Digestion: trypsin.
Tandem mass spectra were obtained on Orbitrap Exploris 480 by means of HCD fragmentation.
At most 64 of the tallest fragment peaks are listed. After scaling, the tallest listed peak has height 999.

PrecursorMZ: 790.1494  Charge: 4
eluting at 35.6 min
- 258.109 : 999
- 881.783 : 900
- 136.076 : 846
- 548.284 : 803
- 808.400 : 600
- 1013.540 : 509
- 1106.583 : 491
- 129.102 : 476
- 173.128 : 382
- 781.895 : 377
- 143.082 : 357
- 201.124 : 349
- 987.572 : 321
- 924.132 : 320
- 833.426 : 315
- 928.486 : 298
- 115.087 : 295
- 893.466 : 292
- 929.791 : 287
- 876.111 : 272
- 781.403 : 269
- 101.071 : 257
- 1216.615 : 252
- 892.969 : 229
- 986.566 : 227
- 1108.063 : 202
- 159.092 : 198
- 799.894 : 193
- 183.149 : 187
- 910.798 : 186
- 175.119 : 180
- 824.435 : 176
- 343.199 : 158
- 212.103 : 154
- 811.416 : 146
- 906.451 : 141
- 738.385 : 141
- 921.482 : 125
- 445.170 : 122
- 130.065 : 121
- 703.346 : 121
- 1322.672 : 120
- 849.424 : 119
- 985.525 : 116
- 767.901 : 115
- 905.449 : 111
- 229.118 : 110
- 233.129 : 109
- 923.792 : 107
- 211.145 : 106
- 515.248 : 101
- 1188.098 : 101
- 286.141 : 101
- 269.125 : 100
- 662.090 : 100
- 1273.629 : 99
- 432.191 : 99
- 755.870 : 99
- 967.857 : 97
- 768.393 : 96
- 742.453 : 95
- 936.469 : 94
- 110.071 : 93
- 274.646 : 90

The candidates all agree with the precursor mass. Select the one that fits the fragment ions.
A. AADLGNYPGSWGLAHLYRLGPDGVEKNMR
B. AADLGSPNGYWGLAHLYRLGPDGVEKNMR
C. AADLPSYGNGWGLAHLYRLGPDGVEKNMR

It's B: AADLGSPNGYWGLAHLYRLGPDGVEKNMR. Matched ions (b and y): 13 for A, 20 for B and 12 for C.

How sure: confident, 99%
Matched peaks:
- imm(H), 110.071
- a2, 115.087
- imm(Y), 136.076
- b2, 143.082
- imm(W), 159.092
- y1, 175.119
- internal DL-CO, 201.124
- internal PN, 212.103
- internal DL, 229.118
- b3, 258.109
- internal PNG, 269.125
- internal DLG, 286.141
- internal PNGY, 432.191
- b6, 515.248
- b15++, 755.870
- y13++, 767.901
- y21+++, 811.416
- y14++, 824.435
- y7, 833.426
- y22+++, 849.424
- y23+++, 881.783
- y15++, 892.969
- y15++ isotope, 893.466
- y24+++, 910.798
- y16++, 928.486
- y25+++, 929.791
- y18++, 1013.540
- y19++, 1106.583
- y20++, 1188.098
- y21++, 1216.615
- y22++, 1273.629